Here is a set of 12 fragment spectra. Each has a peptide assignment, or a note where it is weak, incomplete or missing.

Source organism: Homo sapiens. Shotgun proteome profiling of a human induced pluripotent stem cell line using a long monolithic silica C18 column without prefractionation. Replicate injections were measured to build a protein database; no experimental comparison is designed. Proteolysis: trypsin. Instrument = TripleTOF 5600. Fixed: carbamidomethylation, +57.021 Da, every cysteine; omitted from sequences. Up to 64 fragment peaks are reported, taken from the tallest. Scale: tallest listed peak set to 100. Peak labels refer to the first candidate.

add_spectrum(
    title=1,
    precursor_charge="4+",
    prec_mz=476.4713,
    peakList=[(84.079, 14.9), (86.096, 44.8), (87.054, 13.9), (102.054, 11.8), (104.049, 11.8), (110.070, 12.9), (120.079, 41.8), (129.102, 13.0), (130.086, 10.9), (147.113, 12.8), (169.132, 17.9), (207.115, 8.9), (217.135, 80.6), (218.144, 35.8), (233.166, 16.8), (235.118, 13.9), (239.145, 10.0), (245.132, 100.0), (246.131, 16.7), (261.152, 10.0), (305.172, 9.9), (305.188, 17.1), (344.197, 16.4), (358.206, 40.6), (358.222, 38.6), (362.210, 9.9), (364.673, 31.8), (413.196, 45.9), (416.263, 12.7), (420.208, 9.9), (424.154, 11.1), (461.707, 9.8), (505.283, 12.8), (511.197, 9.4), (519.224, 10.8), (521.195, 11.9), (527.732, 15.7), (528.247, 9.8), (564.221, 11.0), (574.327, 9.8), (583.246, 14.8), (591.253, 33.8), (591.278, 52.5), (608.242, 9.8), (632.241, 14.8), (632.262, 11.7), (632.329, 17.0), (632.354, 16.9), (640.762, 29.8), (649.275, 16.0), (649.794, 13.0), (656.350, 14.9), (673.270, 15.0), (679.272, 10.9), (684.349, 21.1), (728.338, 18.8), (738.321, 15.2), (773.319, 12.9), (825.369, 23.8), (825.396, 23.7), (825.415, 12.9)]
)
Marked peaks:
y1 +K: 147.11
y3 +SA: 305.19
y4 +D: 420.21
y6 +GN: 591.28
y7 +H: 728.34
y7^2+: 364.67
y8 +P: 825.40
y8^2+: 413.20
y10^2+ +DN: 527.73
y12^2+ +NE: 649.28
y14^2+ +FT: 773.32
b2 +IM: 245.13
b3 +L: 358.22
b4 +F: 505.28
y1-18: 129.10
y1-17: 130.09
y9-17^2+: 461.71
y10-17^2+: 519.22
y11-18^2+: 583.25
y12-17^2+: 640.76
a2: 217.14
PH internal: 235.12
LFT-18 internal: 344.20
LFT internal: 362.21
PHGNDS internal: 608.24
imm L/I: 86.10
imm N: 87.05
imm E: 102.05
imm H: 110.07
imm F: 120.08
Best candidate: IMLFTNEDNPHGNDSAK
Assignment confidence: high, 99%
Precursor error: -0.9 ppm | Cleavages seen: 11 of 16 | Protein: X-ray repair cross-complementing protein 6 (XRCC6, P12956) | Measured neutral mass: 1901.856 Da

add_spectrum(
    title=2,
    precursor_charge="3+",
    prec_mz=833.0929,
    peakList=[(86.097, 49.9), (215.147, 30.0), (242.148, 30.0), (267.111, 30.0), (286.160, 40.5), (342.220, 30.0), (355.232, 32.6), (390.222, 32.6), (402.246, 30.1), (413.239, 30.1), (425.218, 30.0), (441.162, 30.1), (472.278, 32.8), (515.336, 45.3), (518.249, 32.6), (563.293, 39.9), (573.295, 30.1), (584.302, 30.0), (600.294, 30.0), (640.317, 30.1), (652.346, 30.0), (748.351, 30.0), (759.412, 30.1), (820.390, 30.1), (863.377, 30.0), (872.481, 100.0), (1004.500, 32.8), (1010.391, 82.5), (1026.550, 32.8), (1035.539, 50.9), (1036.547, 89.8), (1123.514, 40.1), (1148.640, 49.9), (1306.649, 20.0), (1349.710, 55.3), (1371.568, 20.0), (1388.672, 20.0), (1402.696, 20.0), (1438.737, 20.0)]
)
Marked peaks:
y3 +LNR: 402.25
y4 +L: 515.34
y6 +ED: 759.41
y7 +I: 872.48
y8 +Y: 1035.54
y9 +L: 1148.64
b2 +EH: 267.11
b8: 1010.39
imm L/I: 86.10
Best candidate: EHDLQEEELLLLYIEDLLNR
Assignment confidence: fairly high, 90%
Precursor error: -7.2 ppm | Cleavages seen: 8 of 19 | Protein: Kinetochore-associated protein 1 (KNTC1, P50748) | Measured neutral mass: 2496.257 Da

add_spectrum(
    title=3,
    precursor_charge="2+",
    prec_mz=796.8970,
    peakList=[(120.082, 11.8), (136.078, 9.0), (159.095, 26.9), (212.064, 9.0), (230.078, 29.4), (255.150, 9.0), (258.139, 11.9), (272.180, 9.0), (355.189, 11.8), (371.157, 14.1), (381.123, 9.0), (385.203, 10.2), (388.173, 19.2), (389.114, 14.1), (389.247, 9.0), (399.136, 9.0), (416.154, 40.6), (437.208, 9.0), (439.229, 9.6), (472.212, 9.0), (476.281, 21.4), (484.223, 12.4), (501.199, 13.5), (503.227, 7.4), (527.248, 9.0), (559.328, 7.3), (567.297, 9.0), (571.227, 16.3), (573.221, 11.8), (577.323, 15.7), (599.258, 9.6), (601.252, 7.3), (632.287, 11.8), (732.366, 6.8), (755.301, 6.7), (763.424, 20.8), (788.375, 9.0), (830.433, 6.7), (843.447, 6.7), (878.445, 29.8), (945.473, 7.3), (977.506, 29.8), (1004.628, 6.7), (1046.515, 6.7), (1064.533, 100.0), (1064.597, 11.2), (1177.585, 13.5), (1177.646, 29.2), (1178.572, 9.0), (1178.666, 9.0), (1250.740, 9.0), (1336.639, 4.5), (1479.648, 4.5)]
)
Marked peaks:
y3 +EIK: 389.25
y4 +S: 476.28
y5 +T: 577.32
y7 +SV: 763.42
y8 +D: 878.45
y9 +V: 977.51
y10 +S: 1064.53
y11 +I: 1177.65
b2 +DN: 230.08
b3 +W: 416.15
b2-18: 212.06
b3-17: 399.14
b5-17: 599.26
parent-17^2+: 788.38
Best candidate: DNWISVDSVTSEIK
Assignment confidence: high, 99%
Precursor error: +4.1 ppm | Cleavages seen: 9 of 13 | Protein: Desmoglein-2 (DSG2, Q14126) | Measured neutral mass: 1591.779 Da

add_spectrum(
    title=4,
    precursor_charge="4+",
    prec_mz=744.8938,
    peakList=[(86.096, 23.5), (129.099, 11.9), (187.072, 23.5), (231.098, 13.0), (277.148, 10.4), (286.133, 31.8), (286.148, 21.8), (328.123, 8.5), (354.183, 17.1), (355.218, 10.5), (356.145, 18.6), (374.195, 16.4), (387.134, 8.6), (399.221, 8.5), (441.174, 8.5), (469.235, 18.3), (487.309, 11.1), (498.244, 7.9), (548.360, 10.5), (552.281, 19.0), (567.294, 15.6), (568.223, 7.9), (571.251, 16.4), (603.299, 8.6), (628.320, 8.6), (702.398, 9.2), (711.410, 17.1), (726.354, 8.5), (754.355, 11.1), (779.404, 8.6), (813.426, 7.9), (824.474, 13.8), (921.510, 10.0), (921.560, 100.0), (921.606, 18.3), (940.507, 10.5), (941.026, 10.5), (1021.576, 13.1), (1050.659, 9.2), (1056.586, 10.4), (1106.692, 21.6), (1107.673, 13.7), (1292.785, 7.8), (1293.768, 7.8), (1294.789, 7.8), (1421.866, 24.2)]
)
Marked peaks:
y4: 548.36
y5 +Y: 711.41
y7 +PL: 921.56
y9 +GK: 1106.69
y11 +SV: 1292.79
y16^2+: 940.51
b2 +GE: 187.07
b4 +VL: 399.22
b7 +PEE: 754.36
y12-18^2+: 702.40
PEE internal: 356.15
LPEE internal: 469.24
imm L/I: 86.10
Best candidate: GEVLPEEITEESLEESVGKPLYLIFR
Assignment confidence: fairly high, 90%
Precursor error: +2.7 ppm | Cleavages seen: 9 of 25 | Protein: Integrator complex subunit 3 (INTS3, Q68E01) | Measured neutral mass: 2975.546 Da

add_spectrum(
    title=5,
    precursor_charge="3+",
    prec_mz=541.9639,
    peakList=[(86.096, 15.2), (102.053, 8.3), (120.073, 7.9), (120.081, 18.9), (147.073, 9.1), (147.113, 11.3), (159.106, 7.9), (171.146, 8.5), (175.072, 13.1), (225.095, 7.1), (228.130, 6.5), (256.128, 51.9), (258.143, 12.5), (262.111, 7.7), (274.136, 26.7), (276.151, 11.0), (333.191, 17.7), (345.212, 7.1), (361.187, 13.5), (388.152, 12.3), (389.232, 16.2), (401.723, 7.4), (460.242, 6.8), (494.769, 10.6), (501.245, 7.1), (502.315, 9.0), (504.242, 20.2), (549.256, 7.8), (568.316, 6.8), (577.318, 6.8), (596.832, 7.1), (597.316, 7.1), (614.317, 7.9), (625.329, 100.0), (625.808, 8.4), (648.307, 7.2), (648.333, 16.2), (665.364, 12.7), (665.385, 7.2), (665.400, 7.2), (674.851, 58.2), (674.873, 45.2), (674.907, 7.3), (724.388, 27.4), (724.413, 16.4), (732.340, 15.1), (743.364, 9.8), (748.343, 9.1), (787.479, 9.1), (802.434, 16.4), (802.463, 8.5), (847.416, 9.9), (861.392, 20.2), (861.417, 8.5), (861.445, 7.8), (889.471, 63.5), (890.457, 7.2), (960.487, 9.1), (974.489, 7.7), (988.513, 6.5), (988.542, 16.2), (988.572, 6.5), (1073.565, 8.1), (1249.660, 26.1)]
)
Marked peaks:
y1 +K: 147.11
y2 +E: 276.15
y3 +I: 389.23
y4 +L: 502.32
y5 +Y: 665.39
y5^2+: 333.19
b11^2+: 674.87
y2-18: 258.14
imm L/I: 86.10
imm E: 102.05
Best candidate: VPLCRLYGYLIEK
Assignment confidence: fairly high, 90%
Precursor error: -9.6 ppm | Cleavages seen: 5 of 12 | Protein: Putative malate dehydrogenase 1B (MDH1B, Q5I0G3) | Measured neutral mass: 1622.870 Da

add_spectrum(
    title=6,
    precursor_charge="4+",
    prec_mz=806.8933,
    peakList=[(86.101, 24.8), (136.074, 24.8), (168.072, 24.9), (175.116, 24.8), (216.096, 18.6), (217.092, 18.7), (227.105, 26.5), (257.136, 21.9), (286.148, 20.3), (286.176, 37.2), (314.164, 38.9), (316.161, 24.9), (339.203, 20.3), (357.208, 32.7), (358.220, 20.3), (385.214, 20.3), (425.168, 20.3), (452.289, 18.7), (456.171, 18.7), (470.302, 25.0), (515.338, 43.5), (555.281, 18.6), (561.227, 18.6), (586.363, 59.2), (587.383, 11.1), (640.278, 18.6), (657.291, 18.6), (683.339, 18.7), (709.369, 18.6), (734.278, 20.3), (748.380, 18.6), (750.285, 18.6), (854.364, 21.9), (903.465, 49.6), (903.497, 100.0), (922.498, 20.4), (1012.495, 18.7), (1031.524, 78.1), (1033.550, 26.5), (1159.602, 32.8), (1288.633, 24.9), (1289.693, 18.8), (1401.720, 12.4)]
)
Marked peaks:
y1 +R: 175.12
y4 +LVQ: 515.34
y5 +A: 586.36
y8 +GME: 903.47
y9 +Q: 1031.52
y10 +Q: 1159.60
y11 +E: 1288.63
y12 +L: 1401.72
b3 +TLA: 286.18
b4 +A: 357.21
b5 +L: 470.30
b10: 1012.50
y2-17: 286.15
y3-17: 385.21
b4-18: 339.20
b5-18: 452.29
PDQD internal: 456.17
imm Y: 136.07
Best candidate: TLAALPDQDSFYDVTDALEQQGMEALVQR
Assignment confidence: fairly high, 90%
Precursor error: +3.0 ppm | Cleavages seen: 12 of 28 | Protein: FH1/FH2 domain-containing protein 1 (FHOD1, Q9Y613) | Measured neutral mass: 3223.544 Da

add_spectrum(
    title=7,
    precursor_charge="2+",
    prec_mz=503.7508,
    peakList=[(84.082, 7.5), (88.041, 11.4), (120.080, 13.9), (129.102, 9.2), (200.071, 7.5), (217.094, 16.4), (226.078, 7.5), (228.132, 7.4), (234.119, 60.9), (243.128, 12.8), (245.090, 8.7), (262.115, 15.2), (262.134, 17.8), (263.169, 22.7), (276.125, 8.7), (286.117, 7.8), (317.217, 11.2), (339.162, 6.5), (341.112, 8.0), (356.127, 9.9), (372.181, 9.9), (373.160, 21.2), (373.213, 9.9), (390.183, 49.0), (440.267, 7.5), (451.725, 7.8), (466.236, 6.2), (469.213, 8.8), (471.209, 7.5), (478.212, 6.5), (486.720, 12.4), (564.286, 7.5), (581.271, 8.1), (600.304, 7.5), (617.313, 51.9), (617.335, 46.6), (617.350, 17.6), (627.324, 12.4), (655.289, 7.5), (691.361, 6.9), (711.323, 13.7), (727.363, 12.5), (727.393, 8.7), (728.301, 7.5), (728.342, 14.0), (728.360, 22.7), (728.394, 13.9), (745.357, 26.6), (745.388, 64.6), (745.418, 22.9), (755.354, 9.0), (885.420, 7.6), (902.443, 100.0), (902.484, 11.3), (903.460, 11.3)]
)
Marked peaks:
y5: 617.34
y6 +Q: 745.39
b2 +NF: 262.12
b3 +Q: 390.18
b5 +LN: 617.31
b6 +Q: 745.36
y1-18: 129.10
y3-18: 372.18
y5-17: 600.30
y6-18: 727.39
y6-17: 728.36
b2-17: 245.09
b3-17: 373.16
b6-18: 727.36
b6-17: 728.34
imm K-17: 84.08
imm D: 88.04
imm F: 120.08
Best candidate: NFQLNQDK
Assignment confidence: fairly high, 95%
Precursor error: -0.9 ppm | Cleavages seen: 4 of 7 | Protein: Proteasome maturation protein (POMP, Q9Y244) | Measured neutral mass: 1005.487 Da

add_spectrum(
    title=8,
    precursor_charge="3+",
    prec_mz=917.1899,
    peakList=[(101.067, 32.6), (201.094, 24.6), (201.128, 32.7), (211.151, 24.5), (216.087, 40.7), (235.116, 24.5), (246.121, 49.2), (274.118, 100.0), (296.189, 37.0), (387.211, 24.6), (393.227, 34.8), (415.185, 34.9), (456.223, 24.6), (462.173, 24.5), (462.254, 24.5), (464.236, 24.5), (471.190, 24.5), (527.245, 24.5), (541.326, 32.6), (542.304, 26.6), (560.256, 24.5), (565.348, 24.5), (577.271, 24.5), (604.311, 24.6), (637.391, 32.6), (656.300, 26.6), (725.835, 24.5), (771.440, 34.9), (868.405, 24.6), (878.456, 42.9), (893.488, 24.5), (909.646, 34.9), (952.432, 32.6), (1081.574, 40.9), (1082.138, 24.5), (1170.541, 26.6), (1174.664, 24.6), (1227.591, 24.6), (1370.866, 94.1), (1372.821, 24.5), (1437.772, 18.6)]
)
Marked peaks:
y12: 1370.87
y19^2+: 1082.14
b2 +LC: 274.12
b3 +L: 387.21
b4-18: 456.22
PHQV internal: 462.25
Best candidate: LCLSLMSQGLLYPHQVPLVLQVLK
Assignment confidence: low, 60%
Measured neutral mass: 2748.548 Da

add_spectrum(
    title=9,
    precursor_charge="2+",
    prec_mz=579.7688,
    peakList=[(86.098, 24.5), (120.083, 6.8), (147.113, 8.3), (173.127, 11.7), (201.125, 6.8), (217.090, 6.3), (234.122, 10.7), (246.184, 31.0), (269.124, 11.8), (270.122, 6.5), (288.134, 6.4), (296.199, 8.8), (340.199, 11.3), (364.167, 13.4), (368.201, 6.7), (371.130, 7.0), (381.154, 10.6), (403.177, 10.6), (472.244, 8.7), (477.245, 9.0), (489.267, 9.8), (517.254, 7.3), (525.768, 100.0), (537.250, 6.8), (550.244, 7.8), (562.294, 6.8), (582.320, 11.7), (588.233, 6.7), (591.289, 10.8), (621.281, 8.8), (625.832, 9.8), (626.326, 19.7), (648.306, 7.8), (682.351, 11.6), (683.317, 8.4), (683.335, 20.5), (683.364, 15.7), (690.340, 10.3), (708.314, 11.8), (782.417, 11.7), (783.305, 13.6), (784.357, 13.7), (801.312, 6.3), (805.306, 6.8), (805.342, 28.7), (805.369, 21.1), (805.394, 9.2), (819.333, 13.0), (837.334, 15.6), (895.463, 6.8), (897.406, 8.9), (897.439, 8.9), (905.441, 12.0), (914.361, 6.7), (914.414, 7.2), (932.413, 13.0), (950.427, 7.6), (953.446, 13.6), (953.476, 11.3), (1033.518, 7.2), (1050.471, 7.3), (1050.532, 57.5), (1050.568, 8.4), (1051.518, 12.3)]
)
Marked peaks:
y1 +K: 147.11
y3 +CG: 364.17
y4 +W: 550.24
y5 +A: 621.28
y6 +Y: 784.36
y7 +L: 897.44
b5-18: 591.29
a2: 234.12
imm L/I: 86.10
imm F: 120.08
Best candidate: NFLYAWCGK
Assignment confidence: fairly high, 90%
Precursor error: -8.4 ppm | Cleavages seen: 6 of 8 | Protein: ATP-dependent RNA helicase A (DHX9, Q08211) | Measured neutral mass: 1157.523 Da

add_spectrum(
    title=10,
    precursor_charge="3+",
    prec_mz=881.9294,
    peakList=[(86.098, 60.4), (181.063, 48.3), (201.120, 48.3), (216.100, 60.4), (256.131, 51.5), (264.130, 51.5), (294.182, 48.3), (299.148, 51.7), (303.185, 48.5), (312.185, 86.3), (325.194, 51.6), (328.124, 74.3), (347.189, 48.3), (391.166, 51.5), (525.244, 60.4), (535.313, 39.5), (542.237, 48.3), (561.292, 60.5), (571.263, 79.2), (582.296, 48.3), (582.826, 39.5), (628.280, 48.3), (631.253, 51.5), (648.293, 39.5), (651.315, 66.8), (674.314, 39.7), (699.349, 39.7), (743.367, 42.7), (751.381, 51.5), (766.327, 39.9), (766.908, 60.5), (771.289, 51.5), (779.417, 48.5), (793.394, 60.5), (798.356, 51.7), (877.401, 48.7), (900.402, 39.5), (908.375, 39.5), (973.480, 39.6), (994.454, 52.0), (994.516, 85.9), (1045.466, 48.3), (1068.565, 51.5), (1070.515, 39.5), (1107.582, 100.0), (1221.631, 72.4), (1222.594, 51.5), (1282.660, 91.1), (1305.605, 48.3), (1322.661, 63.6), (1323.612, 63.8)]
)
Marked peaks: no assignments
Best candidate: none found
Measured neutral mass: 2642.766 Da

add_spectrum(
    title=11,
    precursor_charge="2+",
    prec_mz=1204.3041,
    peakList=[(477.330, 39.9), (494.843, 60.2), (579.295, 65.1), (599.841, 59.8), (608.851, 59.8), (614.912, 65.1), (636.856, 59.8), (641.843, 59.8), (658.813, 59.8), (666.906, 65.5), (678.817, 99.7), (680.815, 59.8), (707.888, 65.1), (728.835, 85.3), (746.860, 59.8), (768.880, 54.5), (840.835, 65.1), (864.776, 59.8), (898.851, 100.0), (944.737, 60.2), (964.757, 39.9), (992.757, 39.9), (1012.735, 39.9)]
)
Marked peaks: no assignments
Best candidate: no reliable match
Measured neutral mass: 2406.594 Da

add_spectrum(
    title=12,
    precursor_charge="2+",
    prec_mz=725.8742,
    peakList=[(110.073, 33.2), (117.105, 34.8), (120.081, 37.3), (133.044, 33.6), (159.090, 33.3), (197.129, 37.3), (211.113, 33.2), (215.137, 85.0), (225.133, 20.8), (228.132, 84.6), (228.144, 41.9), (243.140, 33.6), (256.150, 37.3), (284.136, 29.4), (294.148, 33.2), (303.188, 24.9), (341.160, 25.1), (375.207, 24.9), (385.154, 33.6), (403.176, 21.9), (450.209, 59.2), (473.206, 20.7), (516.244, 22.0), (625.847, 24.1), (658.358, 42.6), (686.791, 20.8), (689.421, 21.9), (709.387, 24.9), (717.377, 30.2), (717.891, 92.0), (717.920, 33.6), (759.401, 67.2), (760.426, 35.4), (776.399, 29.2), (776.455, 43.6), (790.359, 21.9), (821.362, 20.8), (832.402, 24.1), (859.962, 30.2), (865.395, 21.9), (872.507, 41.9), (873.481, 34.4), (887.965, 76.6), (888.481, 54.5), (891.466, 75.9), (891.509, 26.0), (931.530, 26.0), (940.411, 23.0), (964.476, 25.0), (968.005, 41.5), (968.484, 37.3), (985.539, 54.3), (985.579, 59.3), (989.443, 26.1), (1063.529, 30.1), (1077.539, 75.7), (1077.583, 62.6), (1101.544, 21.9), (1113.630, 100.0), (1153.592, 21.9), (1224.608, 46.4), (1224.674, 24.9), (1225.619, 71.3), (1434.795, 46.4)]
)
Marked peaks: no assignments
Best candidate: no reliable match
Measured neutral mass: 1449.734 Da